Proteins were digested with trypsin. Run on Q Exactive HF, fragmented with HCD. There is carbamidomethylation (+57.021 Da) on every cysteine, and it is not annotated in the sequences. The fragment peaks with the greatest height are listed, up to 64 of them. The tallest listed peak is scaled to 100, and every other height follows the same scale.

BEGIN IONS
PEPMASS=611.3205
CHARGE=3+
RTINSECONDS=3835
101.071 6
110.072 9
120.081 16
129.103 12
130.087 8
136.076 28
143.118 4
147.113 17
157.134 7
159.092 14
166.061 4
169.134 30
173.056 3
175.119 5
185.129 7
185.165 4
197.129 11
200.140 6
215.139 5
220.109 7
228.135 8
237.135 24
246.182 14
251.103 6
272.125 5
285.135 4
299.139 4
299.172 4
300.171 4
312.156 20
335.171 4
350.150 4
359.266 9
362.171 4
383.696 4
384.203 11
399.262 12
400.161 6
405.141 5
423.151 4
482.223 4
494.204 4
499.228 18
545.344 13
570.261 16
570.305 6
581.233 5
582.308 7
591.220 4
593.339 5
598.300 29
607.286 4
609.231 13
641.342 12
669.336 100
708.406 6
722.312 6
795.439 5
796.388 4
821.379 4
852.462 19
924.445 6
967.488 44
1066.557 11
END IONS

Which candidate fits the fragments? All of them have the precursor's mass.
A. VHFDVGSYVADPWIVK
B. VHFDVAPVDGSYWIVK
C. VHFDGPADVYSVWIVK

Select B (VHFDVAPVDGSYWIVK). Number of matched b and y ions: 8 for A, 17 for B and 7 for C.

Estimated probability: 99%
Matched peaks:
669.336,b6
967.488,y8
169.134,int(PV-28)
598.300,b5
136.076,imm Y
237.135,b2
312.156,int(PVD)
852.462,y7
499.228,b4
147.113,y1
120.081,imm F
159.092,imm W
246.182,y2
545.344,y4
641.342,a6
129.103,y1-18
197.129,int(PV)
1066.557,y9
384.203,b3
359.266,y3
110.072,imm H
130.087,y1-17
582.308,y10(2+)
570.305,a5
400.161,int(HFD)
708.406,y5
251.103,int(SY)
795.439,y6
272.125,int(VDG)
494.204,int(GSYW)
285.135,int(HF)
300.171,int(WI)
350.150,int(YW)
423.151,int(DGSY)
335.171,b6(2+)
362.171,int(FDV)
383.696,b7(2+)
173.056,int(DG)